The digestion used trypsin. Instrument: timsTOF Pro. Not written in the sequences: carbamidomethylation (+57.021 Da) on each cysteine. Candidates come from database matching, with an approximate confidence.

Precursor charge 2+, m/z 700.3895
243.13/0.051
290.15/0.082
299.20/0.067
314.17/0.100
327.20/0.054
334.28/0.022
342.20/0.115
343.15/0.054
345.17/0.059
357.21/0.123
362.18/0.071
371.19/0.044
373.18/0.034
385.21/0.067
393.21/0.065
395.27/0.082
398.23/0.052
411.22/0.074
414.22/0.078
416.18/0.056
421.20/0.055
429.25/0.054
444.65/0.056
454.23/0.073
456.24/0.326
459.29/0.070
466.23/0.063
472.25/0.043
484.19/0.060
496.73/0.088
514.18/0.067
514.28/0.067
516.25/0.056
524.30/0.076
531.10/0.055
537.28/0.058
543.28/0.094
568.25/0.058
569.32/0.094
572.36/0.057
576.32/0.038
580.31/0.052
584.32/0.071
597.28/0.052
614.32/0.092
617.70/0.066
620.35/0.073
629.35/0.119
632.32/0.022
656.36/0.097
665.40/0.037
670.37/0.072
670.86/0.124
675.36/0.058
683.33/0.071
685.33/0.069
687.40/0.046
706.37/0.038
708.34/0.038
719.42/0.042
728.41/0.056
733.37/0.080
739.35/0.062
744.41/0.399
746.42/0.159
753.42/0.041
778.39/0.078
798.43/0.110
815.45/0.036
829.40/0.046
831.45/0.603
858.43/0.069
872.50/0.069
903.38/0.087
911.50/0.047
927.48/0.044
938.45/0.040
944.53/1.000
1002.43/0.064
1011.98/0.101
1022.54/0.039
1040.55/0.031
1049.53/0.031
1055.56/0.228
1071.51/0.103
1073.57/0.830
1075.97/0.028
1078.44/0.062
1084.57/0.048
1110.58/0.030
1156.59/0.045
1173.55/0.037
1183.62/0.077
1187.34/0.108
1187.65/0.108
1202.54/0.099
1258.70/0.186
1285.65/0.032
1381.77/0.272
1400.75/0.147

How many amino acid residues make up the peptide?
Its length is 14 residues.

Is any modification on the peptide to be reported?
Modifications to report: none.

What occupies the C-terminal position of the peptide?
The residue is lysine (K).

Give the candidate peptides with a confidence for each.
AAALELSGDLQLAK (99%)

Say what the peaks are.
243.13: internal LE | 299.20: a4 | 327.20: b4 | 456.24: b5 | 459.29: y4 | 537.28: y10^2+ | 569.32: b6 | 572.36: y5 | 620.35: y12-H2O^2+ | 629.35: y12^2+ | 656.36: b7 | 670.37: y6-NH3 | 687.40: y6 | 744.41: y7 | 831.45: y8 | 944.53: y9 | 1055.56: y10-H2O | 1073.57: y10

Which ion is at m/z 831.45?
Ion y8 is the peak at m/z 831.45: the last 8 residues (SGDLQLAK), charge 1+.

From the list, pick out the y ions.
y4, y5, y6, y7, y8, y9, y10 and y12.